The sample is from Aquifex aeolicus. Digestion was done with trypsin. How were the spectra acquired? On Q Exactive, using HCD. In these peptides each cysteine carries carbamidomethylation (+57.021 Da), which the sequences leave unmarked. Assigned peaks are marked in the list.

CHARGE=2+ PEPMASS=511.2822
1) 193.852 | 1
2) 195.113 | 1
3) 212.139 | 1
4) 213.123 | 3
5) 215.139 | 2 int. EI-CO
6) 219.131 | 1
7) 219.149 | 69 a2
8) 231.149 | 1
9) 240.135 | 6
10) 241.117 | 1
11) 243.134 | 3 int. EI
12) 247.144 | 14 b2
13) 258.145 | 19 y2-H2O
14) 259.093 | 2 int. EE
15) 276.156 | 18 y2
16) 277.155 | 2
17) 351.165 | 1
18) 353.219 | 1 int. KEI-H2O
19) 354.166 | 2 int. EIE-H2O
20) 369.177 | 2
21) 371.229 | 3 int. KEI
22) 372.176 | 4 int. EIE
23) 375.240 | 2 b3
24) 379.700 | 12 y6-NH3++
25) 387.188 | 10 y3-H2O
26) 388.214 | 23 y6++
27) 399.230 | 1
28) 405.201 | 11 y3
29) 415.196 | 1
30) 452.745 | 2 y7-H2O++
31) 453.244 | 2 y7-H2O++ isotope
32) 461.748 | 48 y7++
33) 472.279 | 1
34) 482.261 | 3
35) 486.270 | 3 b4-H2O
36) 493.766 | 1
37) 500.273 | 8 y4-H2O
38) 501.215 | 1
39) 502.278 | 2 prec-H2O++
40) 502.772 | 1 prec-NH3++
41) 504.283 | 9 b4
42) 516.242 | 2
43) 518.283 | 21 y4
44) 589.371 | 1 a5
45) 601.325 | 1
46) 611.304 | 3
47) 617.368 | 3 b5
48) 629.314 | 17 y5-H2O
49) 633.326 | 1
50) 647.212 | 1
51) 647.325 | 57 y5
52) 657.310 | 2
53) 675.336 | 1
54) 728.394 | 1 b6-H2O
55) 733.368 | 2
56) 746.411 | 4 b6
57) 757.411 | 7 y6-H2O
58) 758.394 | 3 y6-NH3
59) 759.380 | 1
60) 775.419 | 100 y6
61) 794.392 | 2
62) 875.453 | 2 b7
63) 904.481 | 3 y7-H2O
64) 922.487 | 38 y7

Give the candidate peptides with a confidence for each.
VFKEIEEK - 99%

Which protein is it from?
Elongation factor G (fusA, O66428), residues 151 to 158.

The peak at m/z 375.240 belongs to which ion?
Identity of m/z 375.240: b3 - the first 3 residues (VFK), charge 1+.